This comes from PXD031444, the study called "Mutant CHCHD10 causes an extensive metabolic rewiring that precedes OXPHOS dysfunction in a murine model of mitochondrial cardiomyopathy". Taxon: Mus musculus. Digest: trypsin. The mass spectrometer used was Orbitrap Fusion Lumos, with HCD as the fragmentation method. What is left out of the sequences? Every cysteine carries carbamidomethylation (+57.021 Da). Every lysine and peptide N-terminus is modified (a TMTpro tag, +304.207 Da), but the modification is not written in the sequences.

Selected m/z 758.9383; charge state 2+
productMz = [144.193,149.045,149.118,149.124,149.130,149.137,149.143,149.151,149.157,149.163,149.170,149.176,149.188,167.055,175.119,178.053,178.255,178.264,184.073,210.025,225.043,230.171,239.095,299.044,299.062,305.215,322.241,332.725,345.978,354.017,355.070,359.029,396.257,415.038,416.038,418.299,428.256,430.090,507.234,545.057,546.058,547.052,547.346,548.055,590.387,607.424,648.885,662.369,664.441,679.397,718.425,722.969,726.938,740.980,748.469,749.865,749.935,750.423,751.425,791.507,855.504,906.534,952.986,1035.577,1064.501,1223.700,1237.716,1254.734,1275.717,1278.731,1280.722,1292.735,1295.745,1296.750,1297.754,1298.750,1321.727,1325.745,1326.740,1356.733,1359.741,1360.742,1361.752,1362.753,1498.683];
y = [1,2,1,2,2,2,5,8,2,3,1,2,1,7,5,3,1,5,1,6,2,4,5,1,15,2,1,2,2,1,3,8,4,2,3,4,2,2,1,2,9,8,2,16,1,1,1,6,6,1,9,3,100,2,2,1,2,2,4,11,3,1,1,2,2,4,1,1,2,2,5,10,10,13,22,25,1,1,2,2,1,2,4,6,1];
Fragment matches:
175.119: y1
305.215: whole tag
396.257: y4-CH4SO++
418.299: b1
428.256: y4++
547.346: b2
607.424: y2
662.369: b3
726.938: prec-CH4SO++
749.935: prec-H2O++
750.423: prec-NH3++
791.507: y4-CH4SO
855.504: y4
906.534: y5-CH4SO
1035.577: y6-CH4SO
Proposed sequence: LEDTM[+15.9949]KR
Confidence: high
Runners-up: none found
PTMs: oxidation on M5; Theoretical neutral mass: 1515.8576 Da; Precursor error: +2.9 ppm; Intensity explained: 33%; Bonds covered: 5 of 6; Source protein: Carnitine O-palmitoyltransferase 2, mitochondrial (Cpt2, P52825); Protein positions: 57-63; Measured neutral mass: 1515.862 Da